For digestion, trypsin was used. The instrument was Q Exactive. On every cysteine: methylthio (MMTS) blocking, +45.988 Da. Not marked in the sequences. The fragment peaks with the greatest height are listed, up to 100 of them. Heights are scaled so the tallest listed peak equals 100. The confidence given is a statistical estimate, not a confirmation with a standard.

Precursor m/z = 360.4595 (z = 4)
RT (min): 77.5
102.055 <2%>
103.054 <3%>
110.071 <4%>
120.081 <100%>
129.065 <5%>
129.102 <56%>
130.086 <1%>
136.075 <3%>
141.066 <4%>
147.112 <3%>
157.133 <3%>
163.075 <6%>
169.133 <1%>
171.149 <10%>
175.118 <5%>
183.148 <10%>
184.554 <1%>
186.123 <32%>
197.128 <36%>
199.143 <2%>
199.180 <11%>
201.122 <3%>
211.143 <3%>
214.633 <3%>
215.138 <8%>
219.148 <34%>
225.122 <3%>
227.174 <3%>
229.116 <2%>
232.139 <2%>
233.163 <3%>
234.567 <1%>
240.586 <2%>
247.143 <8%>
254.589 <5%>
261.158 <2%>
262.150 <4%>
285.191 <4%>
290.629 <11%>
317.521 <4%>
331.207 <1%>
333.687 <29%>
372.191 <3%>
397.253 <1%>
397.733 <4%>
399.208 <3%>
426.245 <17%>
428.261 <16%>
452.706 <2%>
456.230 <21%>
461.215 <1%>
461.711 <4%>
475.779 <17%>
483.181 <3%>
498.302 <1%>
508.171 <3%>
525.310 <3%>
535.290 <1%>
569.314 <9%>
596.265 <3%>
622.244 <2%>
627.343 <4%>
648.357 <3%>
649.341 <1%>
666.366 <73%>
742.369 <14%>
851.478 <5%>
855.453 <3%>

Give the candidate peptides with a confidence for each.
ELFVVGKPIGHSR
Assignment confidence: 99%

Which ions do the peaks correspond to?
- a1+, 102.055
- H immonium, 110.071
- F immonium, 120.081
- VV-CO internal, 171.149
- y1+, 175.118
- PI-CO internal, 183.148
- GK internal, 186.123
- VV internal, 199.143
- PI internal, 211.143
- a2+, 215.138
- FV-CO internal, 219.148
- b2-H2O+, 225.122
- LF-CO internal, 233.163
- FV internal, 247.143
- LF internal, 261.158
- y2+, 262.150
- VGK internal, 285.191
- y9+++, 317.521
- y6++, 333.687
- b3-H2O+, 372.191
- y7++, 397.733
- y3+, 399.208
- y8++, 426.245
- y4+, 456.230
- y9++, 475.779
- y10++, 525.310
- y5+, 569.314
- b6-H2O+, 627.343
- y6-H2O+, 648.357
- y6-NH3+, 649.341
- y6+, 666.366
- y8+, 851.478

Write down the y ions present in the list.
y1, y2, y3, y4, y5, y6, y7, y8, y9 and y10.

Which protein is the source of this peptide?
Pentafunctional AROM polypeptide (ARO1, P08566), residues 1308 to 1320.

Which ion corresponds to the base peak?
The m/z 120.081 peak is F immonium, meaning the immonium ion of phenylalanine.

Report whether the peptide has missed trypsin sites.
Count: 0.